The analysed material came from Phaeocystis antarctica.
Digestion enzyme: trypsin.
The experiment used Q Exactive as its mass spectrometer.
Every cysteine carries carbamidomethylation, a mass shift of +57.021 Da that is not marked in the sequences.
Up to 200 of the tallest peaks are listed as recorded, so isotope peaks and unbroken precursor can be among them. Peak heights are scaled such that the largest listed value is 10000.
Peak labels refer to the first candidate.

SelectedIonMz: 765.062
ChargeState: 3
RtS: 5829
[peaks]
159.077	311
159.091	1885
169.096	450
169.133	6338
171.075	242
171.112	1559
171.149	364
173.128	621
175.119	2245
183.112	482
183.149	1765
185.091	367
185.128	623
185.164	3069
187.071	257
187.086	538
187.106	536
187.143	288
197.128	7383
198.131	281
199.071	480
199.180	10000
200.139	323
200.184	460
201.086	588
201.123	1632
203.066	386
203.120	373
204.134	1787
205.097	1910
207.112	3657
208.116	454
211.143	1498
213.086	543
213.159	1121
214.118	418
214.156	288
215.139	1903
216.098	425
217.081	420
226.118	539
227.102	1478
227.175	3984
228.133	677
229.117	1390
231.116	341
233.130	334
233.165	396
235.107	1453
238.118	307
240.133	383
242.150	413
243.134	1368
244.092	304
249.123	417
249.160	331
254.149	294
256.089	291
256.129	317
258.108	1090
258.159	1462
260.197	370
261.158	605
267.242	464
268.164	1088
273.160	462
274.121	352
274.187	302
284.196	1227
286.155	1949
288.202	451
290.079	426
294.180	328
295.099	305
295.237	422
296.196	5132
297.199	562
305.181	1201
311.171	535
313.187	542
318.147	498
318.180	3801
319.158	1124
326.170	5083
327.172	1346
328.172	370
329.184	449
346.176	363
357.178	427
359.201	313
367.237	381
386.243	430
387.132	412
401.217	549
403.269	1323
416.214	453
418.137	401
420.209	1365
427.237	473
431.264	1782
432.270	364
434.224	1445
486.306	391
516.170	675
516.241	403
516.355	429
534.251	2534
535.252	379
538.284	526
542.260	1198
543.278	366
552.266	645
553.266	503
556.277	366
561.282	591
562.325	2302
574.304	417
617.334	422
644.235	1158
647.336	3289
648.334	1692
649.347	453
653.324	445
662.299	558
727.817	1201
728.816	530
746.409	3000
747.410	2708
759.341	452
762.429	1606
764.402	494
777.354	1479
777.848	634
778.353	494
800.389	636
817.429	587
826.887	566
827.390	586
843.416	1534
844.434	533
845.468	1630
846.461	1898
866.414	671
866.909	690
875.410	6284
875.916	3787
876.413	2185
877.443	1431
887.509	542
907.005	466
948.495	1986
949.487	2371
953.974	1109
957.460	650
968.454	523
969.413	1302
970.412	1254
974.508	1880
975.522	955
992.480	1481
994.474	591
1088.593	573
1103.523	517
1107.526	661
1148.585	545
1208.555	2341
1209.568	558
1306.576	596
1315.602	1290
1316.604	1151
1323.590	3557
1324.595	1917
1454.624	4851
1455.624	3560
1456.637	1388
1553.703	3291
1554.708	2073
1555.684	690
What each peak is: a2 (199.180) | y16++ (875.410) | int PVV (296.196) | y13 (1454.624) | b2 (227.175) | int IFG (318.180) | y16++ isotope (875.916) | y13 isotope (1455.624) | y12 (1323.590) | y14 (1553.703) | y11 (1208.555) | y5 (562.325) | y16++ 2nd isotope (876.413) | y14 isotope (1554.708) | y12 isotope (1324.595) | b4 (431.264) | y7 (762.429) | y9 (992.480) | y14++ (777.354) | y4 (434.224) | y13 2nd isotope (1456.637) | a4 (403.269) | y3 (305.181) | y13++ (727.817) | int PVVMD (542.260) | int GLP (268.164) | y16-H2O++ isotope (866.909) | y16-H2O++ (866.414) | y10 (1107.526) | y12-NH3 (1306.576) | y15++ isotope (827.390) | y15++ (826.887) | int PVV isotope (297.199) | y12++ (662.299) | y11 isotope (1209.568) | int PVVM (427.237) | a2 isotope (200.184) | y4-H2O (416.214) | b4 isotope (432.270)
Call: LIFGLPVVMDTDDDSIKEGTK (prob. 98%)
Molecular formula: C101H165N23O35S; Theoretical neutral mass: 2292.1559 Da; Source protein: Sulfate adenylyltransferase (PANT1444_LOCUS11596, A0A7S0HQS1); Location: 106-126; Organism: Phaeocystis antarctica; Order taken from the database: F3-G4, S15-I16, G19-K21